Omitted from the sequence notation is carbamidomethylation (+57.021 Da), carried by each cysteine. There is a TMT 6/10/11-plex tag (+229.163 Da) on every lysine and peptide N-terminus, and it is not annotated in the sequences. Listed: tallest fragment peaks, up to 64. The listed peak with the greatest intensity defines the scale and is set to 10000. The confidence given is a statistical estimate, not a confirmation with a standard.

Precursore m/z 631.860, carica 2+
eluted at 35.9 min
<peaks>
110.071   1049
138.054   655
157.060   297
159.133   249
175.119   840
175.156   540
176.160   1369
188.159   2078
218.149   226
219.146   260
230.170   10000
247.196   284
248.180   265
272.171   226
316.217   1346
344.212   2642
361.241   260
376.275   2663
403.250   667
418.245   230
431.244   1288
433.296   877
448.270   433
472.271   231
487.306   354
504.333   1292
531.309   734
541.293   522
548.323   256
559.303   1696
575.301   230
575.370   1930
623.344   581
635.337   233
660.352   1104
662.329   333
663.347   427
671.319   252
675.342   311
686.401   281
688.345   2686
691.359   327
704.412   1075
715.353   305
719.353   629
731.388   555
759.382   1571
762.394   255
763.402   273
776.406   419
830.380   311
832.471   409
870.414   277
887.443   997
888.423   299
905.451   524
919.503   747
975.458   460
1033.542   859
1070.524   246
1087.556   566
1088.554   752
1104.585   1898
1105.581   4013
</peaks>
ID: NSQEAQK, probability 99%
Mods: only the fixed ones
Elemental formula: C47[13C]8H93N13[15N]2O18
Explained intensity: 59%
Source protein: Glomulin (GLMN, Q92990)
Taxon: Homo sapiens
Ion assignments: 230.170 is cleaved tag, 316.217 is a1, 344.212 is b1, 376.275 is y1, 403.250 is a2, 431.244 is b2, 487.306 is y2-NH3, 504.333 is y2, 531.309 is a3, 541.293 is b3-H2O, 559.303 is b3, 575.370 is y3, 623.344 is parent-NH3++, 660.352 is a4, 671.319 is b4-NH3, 686.401 is y4-H2O, 688.345 is b4, 704.412 is y4, 731.388 is a5, 759.382 is b5, 832.471 is y5, 870.414 is b6-NH3, 887.443 is b6, 919.503 is y6

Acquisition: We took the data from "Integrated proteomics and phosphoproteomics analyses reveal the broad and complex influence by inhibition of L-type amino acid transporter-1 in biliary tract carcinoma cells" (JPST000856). This one is from Homo sapiens. Sample details: strain: KKU-100; material: biliary tract cancer cells; extract: whole proteome. The peptides come from proteins digested with trypsin. Note that the instrument was Q Exactive.